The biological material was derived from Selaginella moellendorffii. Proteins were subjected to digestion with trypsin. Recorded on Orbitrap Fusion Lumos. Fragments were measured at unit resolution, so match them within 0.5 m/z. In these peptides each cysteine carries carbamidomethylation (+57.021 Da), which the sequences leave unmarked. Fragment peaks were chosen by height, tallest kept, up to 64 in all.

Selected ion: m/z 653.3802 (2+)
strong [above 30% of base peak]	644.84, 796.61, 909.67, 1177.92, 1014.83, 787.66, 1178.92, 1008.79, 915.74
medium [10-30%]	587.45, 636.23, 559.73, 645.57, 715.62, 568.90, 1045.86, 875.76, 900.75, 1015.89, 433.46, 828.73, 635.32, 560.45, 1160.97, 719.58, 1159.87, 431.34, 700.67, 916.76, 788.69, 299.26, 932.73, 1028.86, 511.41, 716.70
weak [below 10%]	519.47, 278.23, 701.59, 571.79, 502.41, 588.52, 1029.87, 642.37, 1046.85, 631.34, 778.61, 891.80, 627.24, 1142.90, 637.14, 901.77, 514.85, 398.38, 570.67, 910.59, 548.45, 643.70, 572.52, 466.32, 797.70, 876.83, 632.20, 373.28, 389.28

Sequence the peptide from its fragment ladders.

For precursor m/z 653.3802 and charge 2+: neutral mass 1304.746 Da.

The y ladder begins at 19.018 (water plus a proton) and is read from the C-terminus:
y(n) 431.34: +412.32 = a gap, left open
y(n) 587.45: +156.11 = a gap, perhaps R, or G + V
y(n) 700.67: +113.22 = L/I
y(n) 787.66: +86.99 = S
y(n) 900.75: +113.09 = L/I
y(n) 1014.83: +114.08 = N
y(n) 1177.92: +163.09 = Y
Gap between the last y ion and the whole peptide (MH+): 127.83 = K/Q

b ladder, read from the N-terminal end, beginning with a proton (1.007):
b(n) 519.47: +518.46 = a gap, left open
b(n) 719.58: +200.11 = a gap, perhaps A + E, or L/I + S, or T + V
b(n) 875.76: +156.18 = a gap, perhaps R, or G + V
b(n) 932.73: +56.97 = G
b(n) 1045.86: +113.13 = L/I
b(n) 1159.87: +114.01 = N
Delta mass, final b ion to full peptide (MH+ minus water): 127.87 = K/Q

These steps get as far as (K/Q)YNLSL(156.18 Da)GLN(K/Q), leaving the gaps open. L is written for L/I.

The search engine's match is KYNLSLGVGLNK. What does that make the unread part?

The gap of 156.18 is GV, calculated 156.090.
Peptide mass: 1304.745 Da (calculated).

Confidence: 99%
Explained peaks:
389.28  b3-NH3
431.34  y4
502.41  b4-NH3
519.47  b4
570.67  y6-NH3
587.45  y6
644.84  precursor-H2O(2+)
700.67  y7
719.58  b6
787.66  y8
788.69  y8 13C
875.76  b8
876.83  b8 13C
900.75  y9
901.77  y9 13C
915.74  b9-NH3
916.76  b9-NH3 13C
932.73  b9
1014.83  y10
1015.89  y10 13C
1028.86  b10-NH3
1029.87  b10-NH3 13C
1045.86  b10
1046.85  b10 13C
1142.90  b11-NH3
1159.87  b11
1177.92  y11
1178.92  y11 13C